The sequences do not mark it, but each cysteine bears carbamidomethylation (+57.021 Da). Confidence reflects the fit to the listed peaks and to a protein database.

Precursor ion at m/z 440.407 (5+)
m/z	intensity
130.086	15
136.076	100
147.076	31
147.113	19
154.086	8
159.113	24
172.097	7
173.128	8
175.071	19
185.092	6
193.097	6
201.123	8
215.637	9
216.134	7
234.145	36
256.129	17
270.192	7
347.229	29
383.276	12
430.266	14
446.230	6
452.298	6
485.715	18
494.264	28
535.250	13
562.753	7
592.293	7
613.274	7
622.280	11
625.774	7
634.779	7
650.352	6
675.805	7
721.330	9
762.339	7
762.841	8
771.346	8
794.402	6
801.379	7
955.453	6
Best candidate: SSVTTAGHHHNNPGSGYM[+15.9949]LSK
Chance of being right: 90%
Next best: n/a
Modifications: oxidation on M18
Calculated mass: 2196.9971 Da
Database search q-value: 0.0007
From protein: Glutamate receptor ionotropic, NMDA 2B (Grin2b, Q01097)
Neutral mass: 2196.999 Da
Residues the ladder does not order: V3-N11, P13-G14, S15-G16
Ions assigned: 130.086 -> y1-NH3, 136.076 -> Imm-Y, 147.076 -> a2, 147.113 -> y1, 173.128 -> internal-VT-CO, 175.071 -> b2, 201.123 -> internal-VT, 216.134 -> y2-H2O, 234.145 -> y2, 256.129 -> b3-H2O, 347.229 -> y3, 430.266 -> y4-CH4SO, 494.264 -> y4, 535.250 -> y10++, 613.274 -> b12-H2O++, 622.280 -> b12++, 650.352 -> y6-CH4SO, 762.339 -> b16-H2O++, 762.841 -> b16-H2O++ isotope, 771.346 -> b16++, 794.402 -> y8-CH4SO, 801.379 -> y7, 955.453 -> y9

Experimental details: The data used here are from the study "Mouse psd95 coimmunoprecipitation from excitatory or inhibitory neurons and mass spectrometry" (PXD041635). The sample was taken from Mus musculus. Conditions of this sample: genotype: PSD95-GFP knock-in, Cre in vGAT inhibitory neurons; neuron type: inhibitory; extract: GFP nanobody pull-down of PSD95 complexes. Protease: trypsin. Acquisition details: instrument LTQ, fragmentation HCD.